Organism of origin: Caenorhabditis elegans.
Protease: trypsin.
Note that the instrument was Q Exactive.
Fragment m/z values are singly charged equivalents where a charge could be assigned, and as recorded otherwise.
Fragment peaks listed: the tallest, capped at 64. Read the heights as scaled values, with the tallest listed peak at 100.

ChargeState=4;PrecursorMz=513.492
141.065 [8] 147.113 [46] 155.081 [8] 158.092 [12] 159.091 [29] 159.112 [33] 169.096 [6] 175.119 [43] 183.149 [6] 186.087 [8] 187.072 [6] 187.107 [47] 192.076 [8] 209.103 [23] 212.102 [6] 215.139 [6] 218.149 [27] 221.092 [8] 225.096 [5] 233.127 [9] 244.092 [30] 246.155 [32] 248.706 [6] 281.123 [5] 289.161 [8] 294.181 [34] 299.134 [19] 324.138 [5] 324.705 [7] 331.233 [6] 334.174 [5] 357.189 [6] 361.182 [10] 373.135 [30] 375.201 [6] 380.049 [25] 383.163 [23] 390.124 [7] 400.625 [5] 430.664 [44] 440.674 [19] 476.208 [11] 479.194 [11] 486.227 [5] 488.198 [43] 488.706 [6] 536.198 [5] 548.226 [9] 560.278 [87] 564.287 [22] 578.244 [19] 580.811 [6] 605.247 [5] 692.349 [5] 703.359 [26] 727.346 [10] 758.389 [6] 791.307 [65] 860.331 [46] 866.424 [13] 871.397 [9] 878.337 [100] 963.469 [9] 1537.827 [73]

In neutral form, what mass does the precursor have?
2049.939 Da, the result of (m/z minus 1.00728) times 4.

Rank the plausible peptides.
AHSHDQDSPLPYNEEIAK 99%

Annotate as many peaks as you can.
y1 +K at 147.113, y2 +A at 218.149, y3 +I at 331.233, y6 +NEE at 703.359, y7 +Y at 866.424, y8 +P at 963.469, b2 +AH at 209.103, b5 +SHD at 548.226, b7 +QD at 791.307, b8 +S at 878.337, b9^2+ +P at 488.198, b8-H2O at 860.331, b8-H2O^2+ at 430.664, b9-H2O^2+ at 479.194, int(NEE) at 373.135, int(YNEE) at 536.198

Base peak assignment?
Identity of m/z 878.337: b8 - the first 8 residues (AHSHDQDS), charge 1+.